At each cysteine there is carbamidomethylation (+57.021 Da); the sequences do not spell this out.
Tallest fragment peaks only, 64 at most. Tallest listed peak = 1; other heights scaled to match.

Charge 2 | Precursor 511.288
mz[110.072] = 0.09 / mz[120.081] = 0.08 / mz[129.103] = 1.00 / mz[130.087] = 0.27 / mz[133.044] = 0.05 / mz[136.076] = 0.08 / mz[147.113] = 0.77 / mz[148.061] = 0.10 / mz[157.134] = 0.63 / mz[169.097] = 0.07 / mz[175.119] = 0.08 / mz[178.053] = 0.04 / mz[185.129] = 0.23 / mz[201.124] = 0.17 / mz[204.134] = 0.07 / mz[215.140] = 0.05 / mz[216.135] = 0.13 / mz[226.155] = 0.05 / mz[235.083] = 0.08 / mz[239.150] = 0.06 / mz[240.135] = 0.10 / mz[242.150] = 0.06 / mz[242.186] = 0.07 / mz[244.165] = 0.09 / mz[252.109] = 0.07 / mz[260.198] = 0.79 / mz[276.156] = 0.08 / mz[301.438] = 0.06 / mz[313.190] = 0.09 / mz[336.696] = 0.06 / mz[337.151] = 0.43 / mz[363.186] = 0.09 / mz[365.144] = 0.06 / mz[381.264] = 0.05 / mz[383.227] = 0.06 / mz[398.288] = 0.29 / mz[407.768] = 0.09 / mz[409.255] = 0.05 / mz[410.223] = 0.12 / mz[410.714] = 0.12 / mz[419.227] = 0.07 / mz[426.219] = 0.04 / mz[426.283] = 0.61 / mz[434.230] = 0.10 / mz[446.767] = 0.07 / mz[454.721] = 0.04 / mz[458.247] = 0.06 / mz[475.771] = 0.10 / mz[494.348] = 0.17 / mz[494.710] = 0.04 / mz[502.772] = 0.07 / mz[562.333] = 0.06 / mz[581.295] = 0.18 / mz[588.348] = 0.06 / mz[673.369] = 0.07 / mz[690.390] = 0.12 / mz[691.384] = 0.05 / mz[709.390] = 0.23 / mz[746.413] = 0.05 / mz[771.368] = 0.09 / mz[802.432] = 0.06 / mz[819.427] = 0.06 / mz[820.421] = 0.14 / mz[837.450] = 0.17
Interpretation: ALQKFASKE
Probability: 99%
PTMs: none | Elemental formula: C46H76N12O14 | Matched intensity: 29% | Protein: Apolipoprotein A-Ib (apoa1b, A0A0R4IKF0) | Protein positions: 249-257 | Species: Danio rerio | Precursor neutral mass: 1020.561 Da
Peak labels:
- F immonium, 120.081
- y1, 148.061
- a2, 157.134
- b2, 185.129
- y2, 276.156
- b3, 313.190
- y3, 363.186
- y7-18^2+, 410.223
- y7-17^2+, 410.714
- y7^2+, 419.227
- y4, 434.230
- y8^2+, 475.771
- parent-17^2+, 502.772
- y5, 581.295
- b5, 588.348
- y6-18, 691.384
- y6, 709.390
- b7, 746.413
- y7-18, 819.427
- y7-17, 820.421
- y7, 837.450

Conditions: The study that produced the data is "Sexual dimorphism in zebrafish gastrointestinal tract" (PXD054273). Organism of origin: Danio rerio. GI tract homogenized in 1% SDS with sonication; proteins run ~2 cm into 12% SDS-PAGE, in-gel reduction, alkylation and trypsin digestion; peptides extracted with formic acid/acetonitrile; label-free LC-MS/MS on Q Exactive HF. Sample conditions: material: gastrointestinal tract. The digestion used trypsin. Fragmentation: HCD; instrument: Q Exactive HF.